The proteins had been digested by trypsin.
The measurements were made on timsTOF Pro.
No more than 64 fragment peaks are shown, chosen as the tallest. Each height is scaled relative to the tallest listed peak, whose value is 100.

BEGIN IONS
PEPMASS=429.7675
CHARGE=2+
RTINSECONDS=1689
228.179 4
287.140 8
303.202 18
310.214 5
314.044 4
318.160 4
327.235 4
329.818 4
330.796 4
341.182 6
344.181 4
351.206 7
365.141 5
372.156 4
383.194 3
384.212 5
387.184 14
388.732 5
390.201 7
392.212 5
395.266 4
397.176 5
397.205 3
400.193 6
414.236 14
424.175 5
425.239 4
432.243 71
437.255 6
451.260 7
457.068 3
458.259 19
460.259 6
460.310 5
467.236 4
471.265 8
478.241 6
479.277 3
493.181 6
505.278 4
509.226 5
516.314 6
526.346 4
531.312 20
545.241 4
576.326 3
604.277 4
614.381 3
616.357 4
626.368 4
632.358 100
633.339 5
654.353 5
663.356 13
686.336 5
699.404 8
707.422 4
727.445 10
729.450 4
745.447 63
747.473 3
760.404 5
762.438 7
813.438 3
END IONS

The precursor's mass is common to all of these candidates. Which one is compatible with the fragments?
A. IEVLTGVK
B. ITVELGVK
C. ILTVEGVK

C, ILTVEGVK. The b and y ions that match come to 2 for A, 2 for B and 5 for C.

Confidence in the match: 99%
Explained peaks: y3 = 303.20; y4 = 432.24; y5 = 531.31; y6 = 632.36; y7 = 745.45; y4-H2O = 414.24; b3-H2O = 310.21; int(TVEG) = 387.18